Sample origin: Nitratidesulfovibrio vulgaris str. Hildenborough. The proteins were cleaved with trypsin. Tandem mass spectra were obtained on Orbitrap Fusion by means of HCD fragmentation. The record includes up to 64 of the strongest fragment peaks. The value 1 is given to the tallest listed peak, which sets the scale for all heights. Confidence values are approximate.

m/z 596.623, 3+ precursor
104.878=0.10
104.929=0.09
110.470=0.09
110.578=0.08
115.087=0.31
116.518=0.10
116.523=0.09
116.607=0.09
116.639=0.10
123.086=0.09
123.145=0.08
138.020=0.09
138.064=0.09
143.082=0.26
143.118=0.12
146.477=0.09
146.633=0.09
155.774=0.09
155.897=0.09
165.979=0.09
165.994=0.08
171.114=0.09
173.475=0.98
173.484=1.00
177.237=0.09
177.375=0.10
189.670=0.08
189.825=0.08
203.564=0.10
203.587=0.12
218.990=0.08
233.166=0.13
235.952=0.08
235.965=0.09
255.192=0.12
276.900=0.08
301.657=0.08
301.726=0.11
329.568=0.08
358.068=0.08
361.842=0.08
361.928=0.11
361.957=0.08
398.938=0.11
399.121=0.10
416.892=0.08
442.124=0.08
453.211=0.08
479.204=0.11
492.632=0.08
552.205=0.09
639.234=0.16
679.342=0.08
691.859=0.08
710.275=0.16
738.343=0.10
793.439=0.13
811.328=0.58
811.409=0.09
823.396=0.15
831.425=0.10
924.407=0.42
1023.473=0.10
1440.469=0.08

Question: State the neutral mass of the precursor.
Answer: A neutral mass of 1786.847 Da follows from (m/z − 1.00728) × 3.

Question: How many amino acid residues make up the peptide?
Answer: It has 17 residues.

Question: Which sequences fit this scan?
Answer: AAGLEVSHVITAC[+57.0215]GSC[+57.0215]R (prob. 0.99)

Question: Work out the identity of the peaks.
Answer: {"115.087": "a2", "143.082": "b2", "453.211": "internal EVSH", "479.204": "y4", "639.234": "y5", "710.275": "y6", "738.343": "y13^2", "811.328": "y7", "823.396": "y15^2", "924.407": "y8", "1023.473": "y9"}

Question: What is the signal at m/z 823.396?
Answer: Ion y15^2 is the peak at m/z 823.396: the last 15 residues (GLEVSHVITACGSCR), charge 2+.

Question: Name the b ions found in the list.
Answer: b2.

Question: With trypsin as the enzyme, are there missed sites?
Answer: Missed cleavages: none.